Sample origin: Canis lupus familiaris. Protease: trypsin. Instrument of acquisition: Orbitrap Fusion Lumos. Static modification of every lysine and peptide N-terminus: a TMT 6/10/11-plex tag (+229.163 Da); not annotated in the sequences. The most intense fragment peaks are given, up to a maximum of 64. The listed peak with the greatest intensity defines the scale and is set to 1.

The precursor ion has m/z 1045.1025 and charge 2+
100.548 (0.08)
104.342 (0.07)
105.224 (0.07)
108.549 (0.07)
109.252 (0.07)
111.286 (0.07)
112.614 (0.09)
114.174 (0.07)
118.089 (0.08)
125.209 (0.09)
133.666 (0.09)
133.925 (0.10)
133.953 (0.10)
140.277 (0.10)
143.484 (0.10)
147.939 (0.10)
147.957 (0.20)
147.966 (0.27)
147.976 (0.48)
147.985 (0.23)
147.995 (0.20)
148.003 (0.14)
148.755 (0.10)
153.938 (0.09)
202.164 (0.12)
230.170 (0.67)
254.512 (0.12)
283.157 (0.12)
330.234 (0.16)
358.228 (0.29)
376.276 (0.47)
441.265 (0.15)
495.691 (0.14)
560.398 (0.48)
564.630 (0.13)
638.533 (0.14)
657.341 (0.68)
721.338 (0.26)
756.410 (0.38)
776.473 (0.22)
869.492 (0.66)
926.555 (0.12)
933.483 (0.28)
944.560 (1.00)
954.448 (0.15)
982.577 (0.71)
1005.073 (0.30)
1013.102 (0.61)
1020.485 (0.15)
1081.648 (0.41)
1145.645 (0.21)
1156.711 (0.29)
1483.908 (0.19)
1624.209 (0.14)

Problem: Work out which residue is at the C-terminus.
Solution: K, lysine.

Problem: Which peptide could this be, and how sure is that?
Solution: QM(+15.99)TDVLLVPATDALK (0.98)

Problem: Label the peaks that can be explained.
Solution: [(230.170, "tag ion"), (330.234, "a1"), (358.228, "b1"), (376.276, "y1"), (441.265, "b2-64"), (560.398, "y3"), (657.341, "b4-64"), (721.338, "b4"), (756.410, "b5-64"), (776.473, "y5"), (869.492, "b6-64"), (926.555, "y7-18"), (933.483, "b6"), (944.560, "y7"), (982.577, "b7-64"), (1013.102, "p-64^2+"), (1081.648, "b8-64"), (1145.645, "b8"), (1156.711, "y9"), (1483.908, "y12")]

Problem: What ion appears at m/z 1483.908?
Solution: m/z 1483.908 is identified as y12, representing the last 12 residues (DVLLVPATDALK), charge 1+.

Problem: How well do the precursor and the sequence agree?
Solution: m/z (calc) = 1045.1026; error = -0.1 ppm.

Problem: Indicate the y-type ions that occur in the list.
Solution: y1, y3, y5, y7, y9 and y12.